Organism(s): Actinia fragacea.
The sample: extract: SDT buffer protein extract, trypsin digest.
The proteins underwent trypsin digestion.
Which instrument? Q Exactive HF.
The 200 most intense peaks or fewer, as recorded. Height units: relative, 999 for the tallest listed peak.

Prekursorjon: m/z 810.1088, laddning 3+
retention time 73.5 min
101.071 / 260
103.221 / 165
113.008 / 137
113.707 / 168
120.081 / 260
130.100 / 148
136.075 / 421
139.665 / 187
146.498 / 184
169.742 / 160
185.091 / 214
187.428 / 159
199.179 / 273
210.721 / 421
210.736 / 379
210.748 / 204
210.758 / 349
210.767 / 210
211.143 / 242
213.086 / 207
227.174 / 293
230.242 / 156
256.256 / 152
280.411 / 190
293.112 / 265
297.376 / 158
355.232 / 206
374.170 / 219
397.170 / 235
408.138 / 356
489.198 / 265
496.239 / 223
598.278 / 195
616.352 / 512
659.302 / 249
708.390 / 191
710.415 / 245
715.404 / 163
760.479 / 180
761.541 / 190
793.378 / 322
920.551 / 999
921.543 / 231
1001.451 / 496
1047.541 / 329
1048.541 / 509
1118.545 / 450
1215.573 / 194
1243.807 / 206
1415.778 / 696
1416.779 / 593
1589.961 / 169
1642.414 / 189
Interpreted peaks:
m/z 710.42: y6
m/z 920.55: y8 +PI
m/z 616.35: y11^2 +PDV
m/z 1415.78: y13 +PS
m/z 708.39: y13^2
m/z 227.17: b2 +II
m/z 355.23: b3 +Q
m/z 199.18: a2
m/z 374.17: int PEF
m/z 397.17: int PSPD
m/z 489.20: int PEFD
m/z 496.24: int PSPDV
m/z 659.30: int PEFDAV
m/z 101.07: immonium Q
m/z 120.08: immonium F
m/z 1416.78: y13 isotope
Likeliest peptide: IIQPEFDAVPSPDVPIAILEHK
Estimated confidence: 0.90
Chemical formula: C113H178N26O33; Precursor mass error: -0.2 ppm; Share of listed intensity explained: 39%; Backbone bonds with an ion: 6 of 21; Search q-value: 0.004; Protein: legumain (LOC116300537, A0A6P8ICH8); Position in protein: 305-326; Precursor neutral mass: 2427.305 Da; Order not shown by the fragments: P4-V9, P10-S11, P12-V14, P15-I16, A17-K22